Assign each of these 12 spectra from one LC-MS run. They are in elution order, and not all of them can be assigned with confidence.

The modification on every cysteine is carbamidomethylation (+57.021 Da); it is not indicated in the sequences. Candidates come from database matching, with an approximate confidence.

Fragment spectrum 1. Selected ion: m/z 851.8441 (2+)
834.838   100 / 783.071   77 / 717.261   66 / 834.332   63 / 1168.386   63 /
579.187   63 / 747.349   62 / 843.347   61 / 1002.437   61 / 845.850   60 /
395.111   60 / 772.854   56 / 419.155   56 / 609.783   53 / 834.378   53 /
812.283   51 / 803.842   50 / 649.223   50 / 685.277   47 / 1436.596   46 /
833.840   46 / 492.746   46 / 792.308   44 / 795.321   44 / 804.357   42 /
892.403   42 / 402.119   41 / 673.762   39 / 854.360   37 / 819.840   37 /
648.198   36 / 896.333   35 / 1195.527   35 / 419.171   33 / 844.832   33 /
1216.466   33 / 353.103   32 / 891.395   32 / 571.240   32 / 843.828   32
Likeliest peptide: TTCM[+15.9949]SSQGSDDEQIK - low, 60%
Fragment ions:
b5-H2O+: 579.187
y6+: 747.349
y14-H2O++: 792.308
b7+: 812.283
y7+: 834.378
prec-NH3++: 843.347
y8+: 891.395
y9-NH3+: 1002.437
b11-H2O+: 1168.386
y13-CH4SO+: 1436.596

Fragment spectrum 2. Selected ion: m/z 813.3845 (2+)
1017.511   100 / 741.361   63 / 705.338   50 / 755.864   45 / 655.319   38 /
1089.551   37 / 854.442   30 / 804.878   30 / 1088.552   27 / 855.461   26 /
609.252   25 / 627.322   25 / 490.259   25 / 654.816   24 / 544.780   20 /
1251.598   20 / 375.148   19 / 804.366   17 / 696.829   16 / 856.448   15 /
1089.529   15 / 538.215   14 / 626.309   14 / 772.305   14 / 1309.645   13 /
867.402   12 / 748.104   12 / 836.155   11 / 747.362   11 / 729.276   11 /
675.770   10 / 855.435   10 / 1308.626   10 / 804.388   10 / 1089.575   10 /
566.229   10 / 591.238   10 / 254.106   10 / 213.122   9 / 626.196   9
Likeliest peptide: DTTGYAYLNHEVSR - high, 99%
Fragment ions:
b4+: 375.148
y4+: 490.259
b5+: 538.215
y9++: 544.780
b6-H2O+: 591.238
b6+: 609.252
y10++: 626.309
y5+: 627.322
y11++: 654.816
y11++ iso1: 655.319
y12-NH3++: 696.829
y12++: 705.338
y6+: 741.361
y13-NH3++: 747.362
y13++: 755.864
b7+: 772.305
prec-H2O++: 804.366
prec-NH3++: 804.878
y7+: 854.442
b8-H2O+: 867.402
y8+: 1017.511
y9+: 1088.552
y10+: 1251.598
y11+: 1308.626

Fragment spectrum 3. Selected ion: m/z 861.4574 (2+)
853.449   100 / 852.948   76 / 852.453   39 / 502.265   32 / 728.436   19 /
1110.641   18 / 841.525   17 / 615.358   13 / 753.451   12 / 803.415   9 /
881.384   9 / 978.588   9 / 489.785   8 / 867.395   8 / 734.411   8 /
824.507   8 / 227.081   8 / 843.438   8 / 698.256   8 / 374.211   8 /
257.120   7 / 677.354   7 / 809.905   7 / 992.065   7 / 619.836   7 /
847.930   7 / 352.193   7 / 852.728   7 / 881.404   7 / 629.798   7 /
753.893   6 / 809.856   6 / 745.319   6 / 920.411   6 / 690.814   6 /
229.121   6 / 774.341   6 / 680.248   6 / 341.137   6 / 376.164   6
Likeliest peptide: QQINEMHLLIQQAR - high, 99%
Fragment ions:
b2+: 257.120
b3-H2O+: 352.193
y3+: 374.211
y8++: 489.785
y4+: 502.265
y5+: 615.358
y10++: 619.836
y6+: 728.436
y7-NH3+: 824.507
y7+: 841.525
prec-H2O++: 852.453
prec-NH3++: 852.948
prec-NH3++ iso1: 853.449
b7+: 881.384
y8+: 978.588

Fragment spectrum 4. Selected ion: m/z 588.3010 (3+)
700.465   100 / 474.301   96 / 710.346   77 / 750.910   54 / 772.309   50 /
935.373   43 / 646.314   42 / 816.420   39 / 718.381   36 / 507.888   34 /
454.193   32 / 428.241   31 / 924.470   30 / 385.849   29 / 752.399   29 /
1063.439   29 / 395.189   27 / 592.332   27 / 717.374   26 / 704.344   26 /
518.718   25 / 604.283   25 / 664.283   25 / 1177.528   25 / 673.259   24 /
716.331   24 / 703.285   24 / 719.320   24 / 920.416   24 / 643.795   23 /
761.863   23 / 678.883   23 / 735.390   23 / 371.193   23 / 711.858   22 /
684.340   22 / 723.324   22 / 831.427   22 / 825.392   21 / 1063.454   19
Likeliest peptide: MMSGHVEYQILVVTR - high, 99%
Fragment ions:
y4+: 474.301
y11++: 678.883
y6+: 700.465
y13++: 750.910
b7+: 772.309
y14++: 816.420
b8+: 935.373
b9+: 1063.439

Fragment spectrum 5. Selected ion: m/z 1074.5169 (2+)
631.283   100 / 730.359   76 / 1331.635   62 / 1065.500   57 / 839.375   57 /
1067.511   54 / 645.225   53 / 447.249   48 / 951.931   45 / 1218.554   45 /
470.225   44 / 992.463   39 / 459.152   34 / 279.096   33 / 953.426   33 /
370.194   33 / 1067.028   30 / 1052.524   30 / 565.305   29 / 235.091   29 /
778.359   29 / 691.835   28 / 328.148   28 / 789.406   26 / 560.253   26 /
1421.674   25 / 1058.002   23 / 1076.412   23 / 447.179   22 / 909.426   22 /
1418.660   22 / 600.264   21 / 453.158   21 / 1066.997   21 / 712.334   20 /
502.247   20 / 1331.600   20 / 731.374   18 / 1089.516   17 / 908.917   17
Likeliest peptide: LETSEAVSLELHTMCNVSK - fairly high, 90%
Fragment ions:
y4+: 447.249
b5+: 560.253
b6+: 631.283
b7-H2O+: 712.334
b7+: 730.359
y7+: 839.375
b18-H2O++: 992.463
prec-H2O++: 1065.500
y9+: 1089.516
y10+: 1218.554
y11+: 1331.635
y12+: 1418.660

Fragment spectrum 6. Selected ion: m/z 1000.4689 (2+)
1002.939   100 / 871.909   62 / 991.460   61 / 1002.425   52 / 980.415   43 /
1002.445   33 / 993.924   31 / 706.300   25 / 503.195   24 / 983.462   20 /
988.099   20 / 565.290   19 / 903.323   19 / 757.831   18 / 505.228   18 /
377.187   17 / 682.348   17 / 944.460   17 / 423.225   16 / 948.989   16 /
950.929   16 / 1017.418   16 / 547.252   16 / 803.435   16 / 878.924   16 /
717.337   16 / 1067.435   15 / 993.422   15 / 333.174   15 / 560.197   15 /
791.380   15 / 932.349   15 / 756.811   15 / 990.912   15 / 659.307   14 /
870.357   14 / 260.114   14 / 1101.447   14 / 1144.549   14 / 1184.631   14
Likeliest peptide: QEPIPSDAAQEMQELGEK - low, 60%
Fragment ions:
y3+: 333.174
b5+: 565.290
y14-H2O++: 757.831
y16++: 871.909
prec-H2O++: 991.460
y10-H2O+: 1144.549

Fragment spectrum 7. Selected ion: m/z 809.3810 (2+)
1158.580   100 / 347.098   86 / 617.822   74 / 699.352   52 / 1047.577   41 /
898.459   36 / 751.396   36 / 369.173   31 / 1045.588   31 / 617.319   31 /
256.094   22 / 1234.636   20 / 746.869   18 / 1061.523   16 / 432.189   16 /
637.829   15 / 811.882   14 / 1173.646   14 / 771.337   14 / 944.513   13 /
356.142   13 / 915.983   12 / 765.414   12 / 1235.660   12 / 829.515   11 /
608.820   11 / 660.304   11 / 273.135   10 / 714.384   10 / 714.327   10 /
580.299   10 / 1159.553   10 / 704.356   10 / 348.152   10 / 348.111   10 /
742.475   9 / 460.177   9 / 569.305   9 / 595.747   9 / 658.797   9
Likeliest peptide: GECLPYFSFAEVAK - fairly high, 90%
Fragment ions:
b3+: 347.098
int(FAE): 348.152
a4+: 432.189
b4+: 460.177
y7+: 751.396
y8+: 898.459
y9+: 1061.523
y10+: 1158.580

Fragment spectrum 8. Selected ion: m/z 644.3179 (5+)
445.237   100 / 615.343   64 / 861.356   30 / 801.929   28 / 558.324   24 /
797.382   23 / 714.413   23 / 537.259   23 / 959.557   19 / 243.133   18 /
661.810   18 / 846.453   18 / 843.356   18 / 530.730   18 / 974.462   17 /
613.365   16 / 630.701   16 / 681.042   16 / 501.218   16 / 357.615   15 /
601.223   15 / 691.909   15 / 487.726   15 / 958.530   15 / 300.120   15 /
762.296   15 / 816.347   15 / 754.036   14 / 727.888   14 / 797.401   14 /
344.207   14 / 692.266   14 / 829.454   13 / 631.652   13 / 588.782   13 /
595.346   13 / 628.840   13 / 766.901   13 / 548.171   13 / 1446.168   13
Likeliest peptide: EIVYPNIEETHWLSNLESTHWLEHIK - low, 60%
Fragment ions:
b2+: 243.133
y15+++: 631.652
y18+++: 754.036
y13++: 797.401
b7+: 829.454

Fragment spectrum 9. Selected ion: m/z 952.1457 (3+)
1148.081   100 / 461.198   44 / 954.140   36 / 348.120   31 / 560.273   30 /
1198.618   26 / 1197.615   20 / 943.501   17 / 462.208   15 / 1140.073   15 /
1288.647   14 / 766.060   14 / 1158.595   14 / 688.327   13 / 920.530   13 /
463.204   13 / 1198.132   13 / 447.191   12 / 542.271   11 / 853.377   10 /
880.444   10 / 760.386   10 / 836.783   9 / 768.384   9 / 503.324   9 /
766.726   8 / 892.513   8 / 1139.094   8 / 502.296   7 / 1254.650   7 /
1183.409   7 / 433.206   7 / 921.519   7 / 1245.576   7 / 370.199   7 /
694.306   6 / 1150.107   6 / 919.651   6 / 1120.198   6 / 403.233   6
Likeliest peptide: SMEIVPIGTTHVTLPVFGDHFEWNK - low, 60%
Fragment ions:
b3+: 348.120
b4+: 461.198
b5-H2O+: 542.271
b5+: 560.273
y11++: 688.327
y20-H2O++: 1139.094
b21++: 1140.073
y20++: 1148.081
y21++: 1197.615
b23-H2O++: 1288.647

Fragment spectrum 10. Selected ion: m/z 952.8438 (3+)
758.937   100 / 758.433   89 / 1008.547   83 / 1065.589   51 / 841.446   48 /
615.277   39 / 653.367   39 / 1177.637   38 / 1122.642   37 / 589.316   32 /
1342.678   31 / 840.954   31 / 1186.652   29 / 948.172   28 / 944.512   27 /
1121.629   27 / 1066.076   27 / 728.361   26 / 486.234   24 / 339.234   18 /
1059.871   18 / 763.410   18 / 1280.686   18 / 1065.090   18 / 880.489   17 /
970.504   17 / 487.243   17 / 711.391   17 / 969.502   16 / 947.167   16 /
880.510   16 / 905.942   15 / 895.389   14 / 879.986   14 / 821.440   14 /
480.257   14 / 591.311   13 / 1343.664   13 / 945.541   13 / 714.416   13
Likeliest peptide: IGEWELIQESGVPLKPLFGPGYTGIR - fairly high, 90%
Fragment ions:
b4+: 486.234
y11++: 589.316
b5+: 615.277
y12++: 653.367
b6+: 728.361
y14++: 758.433
y14++ iso1: 758.937
y7+: 763.410
b7+: 841.446
y17++: 879.986
y17++ iso1: 880.489
y18++: 944.512
prec-NH3+++: 947.167
b8+: 969.502
b8+ iso1: 970.504
y19++: 1008.547
y20++: 1065.090
y21++: 1121.629
y11+: 1177.637

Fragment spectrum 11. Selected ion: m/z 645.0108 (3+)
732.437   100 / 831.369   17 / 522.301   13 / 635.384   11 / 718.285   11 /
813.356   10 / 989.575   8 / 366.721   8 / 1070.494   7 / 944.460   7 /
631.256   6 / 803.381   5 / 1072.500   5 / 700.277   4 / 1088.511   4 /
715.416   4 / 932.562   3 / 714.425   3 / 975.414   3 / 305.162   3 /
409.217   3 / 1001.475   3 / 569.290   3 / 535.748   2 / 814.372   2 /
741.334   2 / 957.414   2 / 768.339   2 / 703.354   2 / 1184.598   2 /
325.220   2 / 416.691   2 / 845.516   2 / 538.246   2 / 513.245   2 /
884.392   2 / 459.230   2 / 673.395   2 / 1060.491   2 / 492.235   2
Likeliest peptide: DEKEESILGSIPLLSFR - high, 99%
Fragment ions:
y2-NH3+: 305.162
y6++: 366.721
y3+: 409.217
b9-H2O++: 492.235
y4+: 522.301
b10-H2O++: 535.748
b5+: 631.256
y5+: 635.384
b6-H2O+: 700.277
y6-H2O+: 714.425
y6-NH3+: 715.416
b6+: 718.285
y6+: 732.437
b7-H2O+: 813.356
b7+: 831.369
y7+: 845.516
y8+: 932.562
b8+: 944.460
y9+: 989.575
b9+: 1001.475
b10-H2O+: 1070.494
b10+: 1088.511

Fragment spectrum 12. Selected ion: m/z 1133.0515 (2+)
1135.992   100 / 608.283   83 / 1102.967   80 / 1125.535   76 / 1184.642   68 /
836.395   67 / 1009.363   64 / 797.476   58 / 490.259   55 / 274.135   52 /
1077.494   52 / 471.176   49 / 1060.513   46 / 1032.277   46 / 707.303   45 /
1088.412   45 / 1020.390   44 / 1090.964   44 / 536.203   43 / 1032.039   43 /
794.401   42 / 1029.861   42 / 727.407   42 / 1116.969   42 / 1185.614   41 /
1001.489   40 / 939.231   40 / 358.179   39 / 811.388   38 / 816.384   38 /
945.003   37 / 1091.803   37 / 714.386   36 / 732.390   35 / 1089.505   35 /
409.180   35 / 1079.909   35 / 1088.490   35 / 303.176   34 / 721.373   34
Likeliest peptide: NFFQALDNMPNLQELDISR - fairly high, 90%
Fragment ions:
b3+: 409.180
y4+: 490.259
b5+: 608.283
y6-H2O+: 714.386
b6+: 721.373
y6+: 732.390
b7+: 836.395
y10+: 1184.642

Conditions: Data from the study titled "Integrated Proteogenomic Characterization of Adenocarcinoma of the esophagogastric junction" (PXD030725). Sample from Homo sapiens. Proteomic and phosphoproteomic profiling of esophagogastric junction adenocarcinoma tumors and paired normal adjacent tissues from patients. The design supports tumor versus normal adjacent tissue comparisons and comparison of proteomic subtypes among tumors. For digestion, trypsin was used. The data come from autoflex.